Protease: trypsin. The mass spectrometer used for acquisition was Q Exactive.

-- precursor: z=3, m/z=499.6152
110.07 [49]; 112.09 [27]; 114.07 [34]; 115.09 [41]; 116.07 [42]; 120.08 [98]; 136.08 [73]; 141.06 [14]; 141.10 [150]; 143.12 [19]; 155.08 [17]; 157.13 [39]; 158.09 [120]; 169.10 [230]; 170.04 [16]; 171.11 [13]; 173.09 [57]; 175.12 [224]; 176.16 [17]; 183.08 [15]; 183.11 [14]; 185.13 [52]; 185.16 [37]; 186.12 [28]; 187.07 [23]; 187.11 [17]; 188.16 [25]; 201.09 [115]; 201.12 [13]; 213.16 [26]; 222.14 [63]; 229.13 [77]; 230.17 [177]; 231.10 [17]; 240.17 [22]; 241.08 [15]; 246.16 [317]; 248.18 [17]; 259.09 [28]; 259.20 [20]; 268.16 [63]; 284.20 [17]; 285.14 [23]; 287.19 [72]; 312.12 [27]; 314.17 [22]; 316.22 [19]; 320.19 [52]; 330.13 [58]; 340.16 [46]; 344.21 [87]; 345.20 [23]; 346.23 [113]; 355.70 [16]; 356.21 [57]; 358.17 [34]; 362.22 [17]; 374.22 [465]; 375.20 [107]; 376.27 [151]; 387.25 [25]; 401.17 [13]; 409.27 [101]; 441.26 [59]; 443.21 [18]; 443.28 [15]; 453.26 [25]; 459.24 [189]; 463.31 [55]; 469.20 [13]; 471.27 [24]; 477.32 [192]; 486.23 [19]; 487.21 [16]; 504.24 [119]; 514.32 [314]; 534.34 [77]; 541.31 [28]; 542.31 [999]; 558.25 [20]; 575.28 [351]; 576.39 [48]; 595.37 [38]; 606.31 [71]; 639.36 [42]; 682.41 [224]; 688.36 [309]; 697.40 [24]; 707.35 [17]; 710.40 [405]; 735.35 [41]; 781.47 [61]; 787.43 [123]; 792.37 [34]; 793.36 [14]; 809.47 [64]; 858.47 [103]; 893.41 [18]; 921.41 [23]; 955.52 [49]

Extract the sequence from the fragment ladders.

Precursor m/z 499.6152 at 3+ works out to 1495.824 Da neutral mass.

The y ions, taken from the C-terminus, build up from water plus a proton (19.018):
y1 175.12: +156.10 = R
y2 246.16: +71.04 = A
y3 375.20: +129.04 = E
y4 504.24: +129.04 = E
y5 575.28: +71.04 = A
y6 688.36: +113.08 = L/I
y7 787.43: +99.07 = V
y8 858.47: +71.04 = A
y9 955.52: +97.05 = P
Last y ion to whole peptide (MH+): 541.31 = residues not identified by this step

With a proton (1.007) as the starting point, the b ladder from the N-terminus reads:
b1 287.19: +286.18 = G with the terminal +229.16
b2 374.22: +87.03 = S
b3 471.27: +97.05 = P
b4 542.31: +71.04 = A
b5 639.36: +97.05 = P
b6 710.40: +71.04 = A
b7 809.47: +99.07 = V

Spectrum assigned to [TMT6plex]-GSPAPAVLAEEAR (calc. 1495.820 Da). The steps do not tell L from I, so the letters chosen there are not shown by the ladders.

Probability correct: 99%
Fragment assignments:
542.31	b4
374.22	b2
710.40	b6
575.28	y5
246.16	y2
514.32	a4
688.36	y6
169.10	PA internal
175.12	y1
682.41	a6
230.17	intact tag
141.10	PA-CO internal
787.43	y7
158.09	y1-NH3
504.24	y4
201.09	AE internal
346.23	a2
375.20	y3
858.47	y8
229.13	y2-NH3
287.19	b1
809.47	b7
268.16	PAV internal
781.47	a7
330.13	AEE internal
173.09	AE-CO internal
356.21	b2-H2O
185.13	LA internal
955.52	y9
639.36	b5
157.13	LA-CO internal
185.16	VL-CO internal
358.17	y3-NH3
259.09	EE internal
312.12	AEE-H2O internal
112.09	imm R-NH3
213.16	VL internal
453.26	b3-H2O
471.27	b3
314.17	LAE internal
558.25	y5-NH3
259.20	a1
486.23	y4-H2O
143.12	AV-CO internal
443.21	LAEE internal
231.10	EE-CO internal
284.20	AVL internal
487.21	y4-NH3
241.08	EE-H2O internal
183.08	AE-H2O internal
443.28	a3
171.11	AV internal
401.17	AEEA internal